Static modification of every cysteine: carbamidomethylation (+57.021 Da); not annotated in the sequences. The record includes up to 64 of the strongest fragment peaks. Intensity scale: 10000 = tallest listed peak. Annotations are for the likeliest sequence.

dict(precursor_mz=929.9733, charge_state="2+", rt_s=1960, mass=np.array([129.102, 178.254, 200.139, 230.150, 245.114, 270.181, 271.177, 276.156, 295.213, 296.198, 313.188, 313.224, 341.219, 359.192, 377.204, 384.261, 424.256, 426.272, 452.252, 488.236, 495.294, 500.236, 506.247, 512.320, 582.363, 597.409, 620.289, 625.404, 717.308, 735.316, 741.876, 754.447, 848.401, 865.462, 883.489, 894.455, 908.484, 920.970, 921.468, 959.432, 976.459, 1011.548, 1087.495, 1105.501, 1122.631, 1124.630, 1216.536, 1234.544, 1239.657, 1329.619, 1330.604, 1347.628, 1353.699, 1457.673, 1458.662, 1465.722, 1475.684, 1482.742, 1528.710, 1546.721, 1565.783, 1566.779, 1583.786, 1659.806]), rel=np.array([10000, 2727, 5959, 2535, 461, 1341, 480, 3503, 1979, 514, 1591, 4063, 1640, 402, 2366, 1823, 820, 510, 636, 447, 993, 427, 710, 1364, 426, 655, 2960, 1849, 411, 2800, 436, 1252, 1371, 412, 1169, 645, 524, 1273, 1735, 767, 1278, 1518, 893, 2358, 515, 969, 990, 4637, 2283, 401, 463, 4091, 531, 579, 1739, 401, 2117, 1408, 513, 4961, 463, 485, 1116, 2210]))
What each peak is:
m/z 276.156: y2
m/z 377.204: y3
m/z 506.247: y4
m/z 620.289: y5
m/z 735.316: y6
m/z 848.401: y7
m/z 976.459: y8
m/z 1105.501: y9
m/z 1234.544: y10
m/z 1347.628: y11
m/z 1475.684: y12
m/z 1546.721: y13
m/z 1659.806: y14
m/z 894.455: y15++
m/z 200.139: b2
m/z 313.224: b3
m/z 384.261: b4
m/z 512.320: b5
m/z 625.404: b6
m/z 754.447: b7
m/z 883.489: b8
m/z 1011.548: b9
m/z 1124.630: b10
m/z 1239.657: b11
m/z 1353.699: b12
m/z 1482.742: b13
m/z 741.876: b13++
m/z 1583.786: b14
m/z 359.192: y3-H2O
m/z 488.236: y4-H2O
m/z 717.308: y6-H2O
m/z 959.432: y8-NH3
m/z 1087.495: y9-H2O
m/z 1216.536: y10-H2O
m/z 1329.619: y11-H2O
m/z 1330.604: y11-NH3
m/z 1457.673: y12-H2O
m/z 1458.662: y12-NH3
m/z 1528.710: y13-H2O
m/z 295.213: b3-H2O
m/z 296.198: b3-NH3
m/z 495.294: b5-NH3
m/z 1465.722: b13-NH3
m/z 1565.783: b14-H2O
m/z 1566.779: b14-NH3
m/z 597.409: a6
m/z 920.970: precursor-H2O++
m/z 921.468: precursor-NH3++
m/z 230.150: internal-TK
m/z 313.188: internal-IAQ
m/z 426.272: internal-IAQL
m/z 500.236: internal-QLEE
Putative IDs:
- AKIAQLEEQLDNETKE (confidence 99%)
Modifications: none
Molecular formula: C78H131N21O31
Monoisotopic mass: 1857.9320 Da
Precursor mass error: +0.0 ppm
Explained intensity: 81%
Cleavages seen: 14 of 15
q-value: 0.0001
Taxon: Homo sapiens
Order not shown by the fragments: K15-E16

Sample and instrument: The sample was sourced from Homo sapiens. Sample details: material: cell lysate affinity pull-down; extract: anti-HA pull-down. Digestion was done with Glu-C. Tandem mass spectra were obtained on Orbitrap Fusion Lumos by means of HCD fragmentation.